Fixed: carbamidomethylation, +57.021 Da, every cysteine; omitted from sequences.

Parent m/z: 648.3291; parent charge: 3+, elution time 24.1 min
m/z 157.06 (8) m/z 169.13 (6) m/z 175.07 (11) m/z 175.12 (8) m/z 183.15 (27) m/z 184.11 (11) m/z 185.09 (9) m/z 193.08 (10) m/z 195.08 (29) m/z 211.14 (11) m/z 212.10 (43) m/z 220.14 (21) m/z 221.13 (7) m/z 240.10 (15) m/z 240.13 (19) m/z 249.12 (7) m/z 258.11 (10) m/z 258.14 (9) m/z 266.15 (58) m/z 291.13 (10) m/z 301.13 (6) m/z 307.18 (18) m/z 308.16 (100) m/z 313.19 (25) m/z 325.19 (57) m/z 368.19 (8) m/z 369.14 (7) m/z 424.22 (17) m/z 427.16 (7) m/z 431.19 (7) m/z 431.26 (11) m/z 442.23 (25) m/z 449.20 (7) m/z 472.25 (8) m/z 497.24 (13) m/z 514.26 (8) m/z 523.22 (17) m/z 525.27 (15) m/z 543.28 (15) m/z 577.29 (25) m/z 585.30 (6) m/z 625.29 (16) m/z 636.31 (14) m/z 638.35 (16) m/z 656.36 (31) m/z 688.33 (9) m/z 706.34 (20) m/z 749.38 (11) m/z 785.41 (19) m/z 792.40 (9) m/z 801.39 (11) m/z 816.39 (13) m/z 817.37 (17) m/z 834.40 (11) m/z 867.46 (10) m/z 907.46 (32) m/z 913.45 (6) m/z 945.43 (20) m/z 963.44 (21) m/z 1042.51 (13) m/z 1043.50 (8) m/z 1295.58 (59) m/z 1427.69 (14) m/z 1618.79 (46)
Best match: NPLPSKETIEQEKQAGSS (0.99)
Calculated monoisotopic mass: 1941.9643 Da
Mass error: +0.6 ppm
Bonds covered: 9 of 17
Measured neutral mass: 1941.965 Da
Order not fixed by the main ion series: N1-P2, P4-T8, Q14-G16
Assignments: 193.08 -> y2 +SS, 449.20 -> y5 +QAG, 577.29 -> y6 +K, 706.34 -> y7 +E, 834.40 -> y8 +Q, 963.44 -> y9 +E, 1618.79 -> y15, 212.10 -> b2 +NP, 325.19 -> b3 +L, 867.46 -> b8, 175.07 -> y2-H2O, 431.19 -> y5-H2O, 688.33 -> y7-H2O, 816.39 -> y8-H2O, 817.37 -> y8-NH3, 945.43 -> y9-H2O, 801.39 -> y15-NH3++, 195.08 -> b2-NH3, 307.18 -> b3-H2O, 308.16 -> b3-NH3, 749.38 -> b7-NH3, 184.11 -> a2, 183.15 -> int. PL-CO, 185.09 -> int. PS, 211.14 -> int. PL, 240.10 -> int. EQ-H2O, 240.13 -> int. KE-H2O, 258.11 -> int. EQ, 258.14 -> int. KE, 313.19 -> int. PSK, 442.23 -> int. PSKE, 514.26 -> int. QEKQ, 543.28 -> int. PSKET, 656.36 -> int. PSKETI

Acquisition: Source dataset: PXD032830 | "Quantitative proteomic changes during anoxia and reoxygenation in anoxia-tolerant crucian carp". Recorded for this sample: organism: Carassius carassius. Enzyme: trypsin. MS used: Q Exactive.